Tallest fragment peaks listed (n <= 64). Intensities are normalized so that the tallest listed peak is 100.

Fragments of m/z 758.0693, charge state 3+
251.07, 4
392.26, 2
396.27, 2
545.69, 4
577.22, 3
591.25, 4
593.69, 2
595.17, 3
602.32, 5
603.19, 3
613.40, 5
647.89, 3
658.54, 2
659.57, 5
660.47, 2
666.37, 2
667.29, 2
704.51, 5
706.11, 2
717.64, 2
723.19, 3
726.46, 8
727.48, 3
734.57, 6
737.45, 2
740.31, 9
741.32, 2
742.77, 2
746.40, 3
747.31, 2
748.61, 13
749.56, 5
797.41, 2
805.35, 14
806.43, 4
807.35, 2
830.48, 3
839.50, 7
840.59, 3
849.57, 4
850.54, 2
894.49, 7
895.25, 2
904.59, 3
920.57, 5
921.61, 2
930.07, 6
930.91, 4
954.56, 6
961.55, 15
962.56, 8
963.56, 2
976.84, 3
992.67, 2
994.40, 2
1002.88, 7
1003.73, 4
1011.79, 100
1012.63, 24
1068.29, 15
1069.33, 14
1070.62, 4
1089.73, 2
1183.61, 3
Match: HIYAQIIDDNKGVTLAQASSK, 99%
Modifications: none
Calculated mass: 2271.1859 Da
Error: +0.1 ppm
Precursor neutral mass: 2271.186 Da
Order not shown by the fragments: A16-Q17, S19-K21
Annotation:
- 251.07: b2+
- 392.26: y4+
- 591.25: y6+
- 602.32: y12++
- 613.40: b5+
- 704.51: y7+
- 717.64: y14++
- 726.46: b6+
- 727.48: b6+ M+1
- 734.57: b13++
- 805.35: y8+
- 806.43: y8+ M+1
- 830.48: y16++
- 839.50: b7+
- 840.59: b7+ M+1
- 894.49: y17++
- 904.59: y9+
- 930.07: y18++
- 954.56: b8+
- 961.55: y10+
- 962.56: y10+ M+1
- 976.84: b18++
- 1011.79: y19++
- 1068.29: y20++
- 1089.73: y11+
- 1183.61: b10+

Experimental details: Species of origin: Staphylococcus aureus subsp. aureus str. Newman. Proteins were digested with trypsin. Precursors were fragmented using CID. Expect fragment mass errors of up to 0.5 m/z.